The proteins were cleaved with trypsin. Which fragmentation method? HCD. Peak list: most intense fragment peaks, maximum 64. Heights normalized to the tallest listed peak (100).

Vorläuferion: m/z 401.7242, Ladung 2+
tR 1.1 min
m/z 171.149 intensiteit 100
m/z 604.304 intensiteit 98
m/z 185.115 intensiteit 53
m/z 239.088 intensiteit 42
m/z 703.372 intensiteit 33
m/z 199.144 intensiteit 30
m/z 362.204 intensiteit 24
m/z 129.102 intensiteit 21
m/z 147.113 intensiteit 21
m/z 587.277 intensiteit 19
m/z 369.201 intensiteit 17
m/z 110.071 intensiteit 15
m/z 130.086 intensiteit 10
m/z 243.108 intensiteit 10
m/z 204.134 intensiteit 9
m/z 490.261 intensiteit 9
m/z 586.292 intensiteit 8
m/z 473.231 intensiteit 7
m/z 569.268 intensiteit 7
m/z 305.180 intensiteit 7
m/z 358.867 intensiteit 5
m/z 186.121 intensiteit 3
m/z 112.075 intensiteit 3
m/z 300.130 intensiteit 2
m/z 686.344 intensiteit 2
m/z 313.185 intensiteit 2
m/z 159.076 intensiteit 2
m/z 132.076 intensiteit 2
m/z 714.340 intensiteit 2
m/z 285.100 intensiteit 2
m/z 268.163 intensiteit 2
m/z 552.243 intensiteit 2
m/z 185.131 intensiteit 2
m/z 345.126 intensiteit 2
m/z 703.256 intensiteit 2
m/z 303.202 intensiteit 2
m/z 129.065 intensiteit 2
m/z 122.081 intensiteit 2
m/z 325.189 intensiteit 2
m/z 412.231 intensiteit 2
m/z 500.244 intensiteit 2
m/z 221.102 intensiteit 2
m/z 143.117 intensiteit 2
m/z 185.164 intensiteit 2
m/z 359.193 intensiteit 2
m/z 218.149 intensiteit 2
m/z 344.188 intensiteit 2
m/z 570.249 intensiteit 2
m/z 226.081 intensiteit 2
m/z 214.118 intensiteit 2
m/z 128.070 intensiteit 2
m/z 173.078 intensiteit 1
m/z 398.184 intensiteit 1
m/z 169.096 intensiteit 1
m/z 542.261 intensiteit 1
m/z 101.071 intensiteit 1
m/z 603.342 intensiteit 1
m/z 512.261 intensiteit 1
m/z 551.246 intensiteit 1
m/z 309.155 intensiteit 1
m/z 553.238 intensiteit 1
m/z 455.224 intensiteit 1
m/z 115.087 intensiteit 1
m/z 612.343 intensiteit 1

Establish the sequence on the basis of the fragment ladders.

Given a precursor m/z of 401.7242 and a charge of 2+, the neutral mass equals 801.434 Da.

y series, reading in from the C-terminus, initial value water plus a proton (19.018):
y1 147.113: +128.095 = K
y2 204.134: +57.021 = G
y3 305.180: +101.046 = T
y4 362.204: +57.024 = G
y5 490.261: +128.057 = Q
y6 604.304: +114.043 = N
y7 703.372: +99.068 = V
From the final y ion to the whole peptide (MH+): 99.07 = V

b series from the N-terminal end, starting value H+ (1.007):
b2 199.144: +198.137 = possibly V + V
b3 313.185: +114.041 = N

The spectrum matches VVNQGTGK, whose calculated mass is 801.434 Da.

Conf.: very high
Annotated peaks: 101.071 = imm(Q); 129.102 = y1-H2O; 130.086 = y1-NH3; 147.113 = y1; 159.076 = int GT; 171.149 = a2; 199.144 = b2; 204.134 = y2; 214.118 = int VN; 243.108 = int NQ; 300.130 = int NQG; 305.180 = y3; 313.185 = b3; 344.188 = y4-H2O; 362.204 = y4; 473.231 = y5-NH3; 490.261 = y5; 586.292 = y6-H2O; 587.277 = y6-NH3; 604.304 = y6; 686.344 = y7-NH3; 703.372 = y7